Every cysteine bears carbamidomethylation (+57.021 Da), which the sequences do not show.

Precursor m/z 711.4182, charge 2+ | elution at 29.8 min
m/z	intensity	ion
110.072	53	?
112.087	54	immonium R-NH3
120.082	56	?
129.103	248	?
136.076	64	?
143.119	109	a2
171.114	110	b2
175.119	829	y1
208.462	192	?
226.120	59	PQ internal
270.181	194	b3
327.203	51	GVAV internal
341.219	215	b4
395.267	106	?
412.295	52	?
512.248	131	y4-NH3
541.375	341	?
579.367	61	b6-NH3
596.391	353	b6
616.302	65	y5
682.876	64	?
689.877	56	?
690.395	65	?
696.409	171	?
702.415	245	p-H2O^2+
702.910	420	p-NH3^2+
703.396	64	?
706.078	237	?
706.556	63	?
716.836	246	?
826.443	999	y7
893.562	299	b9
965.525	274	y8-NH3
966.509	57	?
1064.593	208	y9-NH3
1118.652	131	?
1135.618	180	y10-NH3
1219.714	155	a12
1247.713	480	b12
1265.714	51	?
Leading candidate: LGVAVRPLSPQER
Assignment confidence: 99%
Theoretical neutral mass: 1420.8150 Da | Error: +4.8 ppm | Matched intensity: 70% | Bond coverage: 7 of 12 | Precursor neutral mass: 1420.822 Da | Order not shown by the fragments: L1-G2, V5-R6, P7-L8, P10-E12

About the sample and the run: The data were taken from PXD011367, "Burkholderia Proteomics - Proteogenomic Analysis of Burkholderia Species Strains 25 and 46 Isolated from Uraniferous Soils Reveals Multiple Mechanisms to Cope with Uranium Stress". The sample was obtained from Burkholderia sp. H5.7(2011). Recorded for this sample: strain: SRS-46; genome: SAMN08567954; material: cells; treatment: untreated (no uranium); dose: 0 µM uranium; time: 1 day; medium: 4 M medium with 0.04% yeast extract. The protease here was trypsin. Acquisition was done on Q Exactive.